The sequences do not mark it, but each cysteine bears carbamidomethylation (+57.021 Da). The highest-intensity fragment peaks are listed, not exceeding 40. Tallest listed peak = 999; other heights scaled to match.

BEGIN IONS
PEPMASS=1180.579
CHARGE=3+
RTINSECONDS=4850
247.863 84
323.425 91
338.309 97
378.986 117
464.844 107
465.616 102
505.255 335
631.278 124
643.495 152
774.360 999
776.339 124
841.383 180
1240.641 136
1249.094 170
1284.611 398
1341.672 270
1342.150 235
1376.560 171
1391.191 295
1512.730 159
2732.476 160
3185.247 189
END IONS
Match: no reliable match
Observed mass: 3538.715 Da

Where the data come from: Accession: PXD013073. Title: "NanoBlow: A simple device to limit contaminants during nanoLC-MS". The sample derives from Mus musculus. The study tests a simple gas-curtain device (NanoBlow) that keeps contaminant ions out of the mass spectrometer inlet during nanoLC-MS. A mouse brain tryptic digest was injected repeatedly at two peptide loads to follow contaminant build-up and peptide identifications over many injections. Whole mouse brain lysed in SDC, reduced/alkylated, trypsin digested, HLB-SPE cleanup; Easy-nLC 1000 with 7 cm C18-AQ column, 12 or 120 min gradients, Q Exactive positive mode, top-15 DDA HCD. Recorded for this sample: material: brain tryptic digest; dose: 100 ng peptide injected. For digestion, trypsin was used. Fragment spectra were generated by HCD and measured on Q Exactive.